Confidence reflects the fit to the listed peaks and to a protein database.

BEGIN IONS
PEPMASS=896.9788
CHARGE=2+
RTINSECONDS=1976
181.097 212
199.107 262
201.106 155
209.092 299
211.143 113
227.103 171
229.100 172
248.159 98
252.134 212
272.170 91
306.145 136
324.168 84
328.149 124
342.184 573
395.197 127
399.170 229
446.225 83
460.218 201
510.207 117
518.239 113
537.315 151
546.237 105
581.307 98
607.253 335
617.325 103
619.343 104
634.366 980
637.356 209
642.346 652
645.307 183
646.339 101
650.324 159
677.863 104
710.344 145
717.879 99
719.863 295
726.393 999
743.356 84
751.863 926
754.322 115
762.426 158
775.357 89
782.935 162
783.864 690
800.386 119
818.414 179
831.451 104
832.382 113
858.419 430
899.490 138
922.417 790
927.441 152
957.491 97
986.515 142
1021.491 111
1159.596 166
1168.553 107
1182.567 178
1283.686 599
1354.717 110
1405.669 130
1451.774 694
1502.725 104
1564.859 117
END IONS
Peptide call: MPLPAPSLSHQPPPAPR
Conf.: very high, 99%
Alternatives: none
PTMs: none
Calculated monoisotopic mass: 1791.9454 Da
Precursor error: -1.3 ppm
Order not fixed by the main ion series: P6-L8, P13-A15, P16-R17
Peak annotations:
272.170 y2
537.315 y5
634.366 y6
762.426 y7
899.490 y8
986.515 y9
1283.686 y12
642.346 y12 2+
1354.717 y13
677.863 y13 2+
1451.774 y14
726.393 y14 2+
1564.859 y15
782.935 y15 2+
831.451 y16 2+
229.100 b2
342.184 b3
1159.596 b11
717.879 y14-NH3 2+
201.106 a2
211.143 internal-PL
650.324 internal-PSLSHQ

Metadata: Sample details: run type: standard. Fragmentation used: HCD. No biological sample was used; the peptides were synthesised.